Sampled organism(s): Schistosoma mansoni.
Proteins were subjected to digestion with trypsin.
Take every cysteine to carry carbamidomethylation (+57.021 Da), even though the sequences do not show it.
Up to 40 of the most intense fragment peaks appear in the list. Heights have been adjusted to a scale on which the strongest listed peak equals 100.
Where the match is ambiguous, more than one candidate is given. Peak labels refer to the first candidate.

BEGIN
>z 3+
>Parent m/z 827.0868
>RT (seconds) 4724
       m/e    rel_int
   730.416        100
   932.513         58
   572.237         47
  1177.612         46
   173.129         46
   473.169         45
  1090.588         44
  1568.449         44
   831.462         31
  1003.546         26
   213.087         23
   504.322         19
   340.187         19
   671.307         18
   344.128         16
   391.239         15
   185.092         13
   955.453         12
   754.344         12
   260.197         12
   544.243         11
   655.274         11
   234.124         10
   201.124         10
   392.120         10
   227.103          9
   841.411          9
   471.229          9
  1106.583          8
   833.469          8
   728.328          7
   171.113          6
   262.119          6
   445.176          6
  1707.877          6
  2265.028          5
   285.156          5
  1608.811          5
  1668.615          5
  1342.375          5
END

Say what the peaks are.
| m/z | ion |
|---|---|
| 260.197 | y2 |
| 391.239 | y3 |
| 504.322 | y4 |
| 730.416 | y6 |
| 831.462 | y7 |
| 932.513 | y8 |
| 1003.546 | y9 |
| 1090.588 | y10 |
| 1177.612 | y11 |
| 1608.811 | y15 |
| 1707.877 | y16 |
| 201.124 | b2 |
| 544.243 | b5 |
| 655.274 | b6-H2O |
| 754.344 | b7-H2O |
| 173.129 | a2 |
| 171.113 | internal GL |
| 185.092 | internal PD-CO |
| 213.087 | internal PD |
| 227.103 | internal PE |
| 234.124 | internal NF-CO |
| 262.119 | internal NF |
| 285.156 | internal GLN |
| 340.187 | internal PEL |
| 344.128 | internal PDM |
| 471.229 | internal PELM |
| 473.169 | internal PDME |
| 572.237 | internal PDMEV |
| 671.307 | internal PDMEVV |

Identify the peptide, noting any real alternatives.
SLPDMEVVGLNFSSATTPELMLK - almost certain